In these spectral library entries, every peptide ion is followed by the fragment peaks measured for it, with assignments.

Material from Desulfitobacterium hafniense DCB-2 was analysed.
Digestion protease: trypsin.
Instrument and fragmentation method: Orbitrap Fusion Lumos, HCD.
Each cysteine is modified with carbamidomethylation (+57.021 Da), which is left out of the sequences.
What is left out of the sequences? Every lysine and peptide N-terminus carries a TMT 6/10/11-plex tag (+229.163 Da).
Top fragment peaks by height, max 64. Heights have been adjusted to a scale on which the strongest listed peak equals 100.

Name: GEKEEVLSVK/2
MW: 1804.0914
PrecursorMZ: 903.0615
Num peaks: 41
100.3388 7
100.6277 8
103.5627 6
103.7933 7
103.8719 6
106.5270 6
108.9299 6
114.0404 8
114.0621 7
119.8028 9
119.9205 8
175.1640 9
178.2538 100
192.3341 9
192.8896 12
192.9877 9
230.1720 51 whole tag
235.1679 12
262.1974 9
291.3810 11
351.1902 11
376.2789 41 y1
475.3476 11 y2
481.0784 12
513.5114 12
562.3796 18 y3
573.9407 11
633.0761 11
675.4656 24 y4
766.7775 11
769.8177 14
810.0031 12
874.5499 11
1012.6395 12
1031.5857 27 b5
1130.6531 37 b6
1243.7379 15 b7
1279.3418 14
1646.9900 29
1649.9918 29
1650.9929 37
ID confidence: 99%

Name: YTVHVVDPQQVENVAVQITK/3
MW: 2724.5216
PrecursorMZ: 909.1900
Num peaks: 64
110.0722 20 immonium H
140.0052 6
171.0601 7
178.2493 87
178.2560 81
198.1252 8 int PQ-CO
202.9773 6
215.5992 6
226.1205 21 int PQ
230.1721 39 whole tag
241.5786 7
243.1471 14
245.7474 7
265.3249 7
267.2953 7
276.7407 7
287.1798 9
343.2578 7
344.2606 14
348.1530 7
352.0088 7
354.1803 20 int PQQ
365.7118 47 b4^2
376.2123 7
376.2791 26 y1
390.7285 8
393.2368 10 b1
415.2478 10 b5^2
440.4684 8
477.3279 42 y2
494.2859 18 b2
522.2951 43 b7^2
523.5602 7
535.3876 8
590.4128 24 y3
593.3551 70 b3
627.6979 8
634.8525 10 b9^2
699.3798 9
701.4468 11 y4-NH3
702.4182 10 a4
718.4721 36 y4
721.6296 7
730.4156 55 b4
797.4563 8
801.4898 8 a5
817.5421 28 y5
829.4838 39 b5
881.5416 7
881.8043 7
887.5762 8
888.5795 46 y6
916.8129 7
928.5521 23 b6
946.5024 9 b15-NH3^2
987.6456 10 y7
1043.5818 100 b7
1074.0383 8
1101.6921 8 y8
1224.5591 8
1230.7330 12 y9
1437.1359 8
1616.0741 8
1743.9191 8
ID confidence: 99%

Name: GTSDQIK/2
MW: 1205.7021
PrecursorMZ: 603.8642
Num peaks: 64
156.1247 2
173.1514 5
175.1582 2
176.1615 5
186.1549 6
188.1617 9
218.1523 2
230.1727 86 whole tag
244.0955 2 int DQ
259.1997 7 a1
287.1950 18 b1
313.2474 2
331.1286 2 int SDQ
344.2173 3
358.2695 5 y1-H2O
360.2488 11 a2
376.2803 56 y1
386.2650 5
388.2442 11 b2
432.1776 2 int TSDQ
433.3028 4
447.2821 5 a3
475.2774 8 b3
489.3659 19 y2
492.3044 4
493.2881 4
504.3406 3
518.3201 8
546.2792 2
572.2947 4 b4-H2O
572.8475 2
581.8527 9
590.3055 100 b4
594.8605 12 precursor-H2O^2
599.4153 4 y3-H2O
600.3995 13 y3-NH3
607.3324 7
617.4261 40 y3
690.3707 12 a5
700.3548 2 b5-H2O
703.3909 3
718.3657 45 b5
720.4180 2
732.4543 7 y4
774.4290 2
803.4558 12 a6
819.4872 9 y5
821.4667 4
831.4510 21 b6
849.4621 11
890.4686 2
892.4662 2
896.4880 2
920.5361 7 y6
977.5582 17
1004.5713 2
1019.5706 2
1030.5865 4
1031.5760 9
1033.5919 4
1034.5833 7
1048.5972 49
1049.5951 57
1051.6051 47
ID confidence: 99%

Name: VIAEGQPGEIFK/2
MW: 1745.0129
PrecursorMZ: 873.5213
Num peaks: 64
155.0825 4 int PG
173.1506 4
175.1574 3
176.1607 5
178.2547 4
186.0884 3 int GQ
186.1541 4
187.0725 3 int EG
188.1608 5
201.0882 3 int AE
230.1716 100 whole tag
230.1787 5
256.1308 2
284.1260 21 int PGE
297.1215 2
301.2458 43 a1
328.2570 5
329.2411 72 b1
369.2158 5
376.2786 32 y1
386.1701 3 int AEGQ
397.2110 9 int PGEI
414.3311 9 a2
442.3263 44 b2
485.3689 4 a3
513.3641 31 b3
516.2850 3
523.3483 37 y2
544.2806 2 int PGEIF
614.4121 10 a4
636.4330 22 y3
642.4075 30 b4
690.3871 3
699.4290 25 b5
716.4559 24
761.4246 5
762.4238 6
764.4348 3
765.4301 3
765.4771 6 y4
799.4933 24 a6
822.4988 8 y5
827.4885 44 b6
865.0076 2 precursor-NH3^2
901.5409 3 y6-H2O
918.5500 2
919.5518 98 y6
981.5630 5 b8
1029.5991 3 y7-H2O
1030.5850 5 y7-NH3
1047.6108 3 y7
1082.6123 5 a9
1087.6072 2 y8-NH3
1104.6329 15 y8
1110.6071 16 b9
1215.6659 3 y9-H2O
1223.6919 4 b10
1233.6759 8 y9
1304.7137 12 y10
1370.7603 2 b11
1417.7980 10 y11
1587.9034 6
1590.9116 3
1591.9111 3
ID confidence: 99%

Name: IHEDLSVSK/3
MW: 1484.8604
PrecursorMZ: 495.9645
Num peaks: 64
102.0559 7 immonium E
110.0722 11 immonium H
159.1142 10 int SV-CO
173.1512 2
175.1205 1
176.1613 1
183.1145 2 int LS-H2O
187.1094 2 int SV
201.1252 5 int LS
226.6650 15
227.0684 3 int ED-H2O
230.1723 25 whole tag
230.1787 2
240.6627 18 b2^2
245.0791 3 int ED
267.1113 2 int HE
291.1870 6
294.1476 2
298.1426 1 int DLS-H2O
305.1848 16 b3^2
315.2626 10 a1
316.1534 1 int DLS
317.7009 2
326.7060 3
343.2579 25 b1
353.6935 6 b4-H2O^2
362.6987 100 b4^2
364.1287 2 int HED-H2O
365.7460 2
376.2798 20 y1
382.1395 4 int HED
396.2386 4
405.2437 4
405.7455 4
419.2415 5 b5^2
440.2565 2
444.7473 2
445.2489 3
445.3021 2 y2-H2O
452.3233 5 a2
453.7527 12 b6-H2O^2
454.2541 13 b6-H2O^2 iso1
458.2864 3
462.7580 4 b6^2
463.2599 5
463.3128 87 y2
480.3186 34 b2
534.3088 3
562.3824 24 y3
581.3673 2 a3
609.3622 7 b3
631.4045 3 y4-H2O
649.4152 32 y4
652.4052 1
724.3904 34 b4
757.4373 2
762.5004 4 y5
809.4803 2 a5
837.4753 3 b5
877.5284 2 y6
906.4977 5 b6-H2O
907.5005 5 b6-H2O iso1
924.5079 2 b6
925.5114 2 b6 iso1
ID confidence: 99%